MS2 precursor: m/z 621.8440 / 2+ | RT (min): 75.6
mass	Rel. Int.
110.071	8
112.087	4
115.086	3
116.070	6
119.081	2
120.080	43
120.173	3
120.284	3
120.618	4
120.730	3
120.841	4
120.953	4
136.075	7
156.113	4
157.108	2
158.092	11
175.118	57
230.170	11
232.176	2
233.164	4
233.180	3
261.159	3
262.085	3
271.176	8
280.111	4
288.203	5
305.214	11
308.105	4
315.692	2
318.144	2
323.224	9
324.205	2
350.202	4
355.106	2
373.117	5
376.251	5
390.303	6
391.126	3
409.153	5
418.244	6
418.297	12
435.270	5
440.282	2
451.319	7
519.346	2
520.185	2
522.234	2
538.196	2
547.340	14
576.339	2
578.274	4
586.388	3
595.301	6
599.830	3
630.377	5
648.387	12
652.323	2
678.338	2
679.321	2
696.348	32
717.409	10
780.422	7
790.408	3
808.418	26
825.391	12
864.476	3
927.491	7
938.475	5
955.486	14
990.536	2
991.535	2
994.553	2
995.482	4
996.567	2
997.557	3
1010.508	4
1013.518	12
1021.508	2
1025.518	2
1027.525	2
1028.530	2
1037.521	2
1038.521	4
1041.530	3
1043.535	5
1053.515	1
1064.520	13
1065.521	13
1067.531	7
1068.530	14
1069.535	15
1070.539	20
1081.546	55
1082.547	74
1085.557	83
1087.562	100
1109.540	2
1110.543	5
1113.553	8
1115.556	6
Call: (tmtpro)-LETC(cam)FLR
Confidence in the match: 0.99
Other candidates: n/a
Modifications: a TMTpro tag on the N-terminus and carbamidomethylation on C4; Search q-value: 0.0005; Source protein: Fibrillin-1 (FBN1, P35555); Taxon: Homo sapiens; Residues whose order the peaks leave open: none
What each peak is:
m/z 112.087: immonium R-NH3
m/z 120.080: immonium F
m/z 157.108: y1-H2O
m/z 158.092: y1-NH3
m/z 175.118: y1
m/z 271.176: y2-NH3
m/z 288.203: y2
m/z 305.214: whole tag
m/z 373.117: internal ETC(cam)-H2O
m/z 390.303: a1
m/z 391.126: internal ETC(cam)
m/z 409.153: internal TC(cam)F
m/z 418.244: y3-NH3
m/z 418.297: b1
m/z 435.270: y3
m/z 519.346: a2
m/z 522.234: internal TC(cam)FL
m/z 538.196: internal ETC(cam)F
m/z 547.340: b2
m/z 578.274: y4-NH3
m/z 595.301: y4
m/z 630.377: b3-H2O
m/z 648.387: b3
m/z 678.338: y5-H2O
m/z 679.321: y5-NH3
m/z 696.348: y5
m/z 780.422: a4
m/z 790.408: b4-H2O
m/z 808.418: b4
m/z 825.391: y6
m/z 927.491: a5
m/z 955.486: b5

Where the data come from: The sample under study is from Homo sapiens. Protein cleavage by trypsin. Fragmentation by HCD; spectra measured on Orbitrap Exploris 480.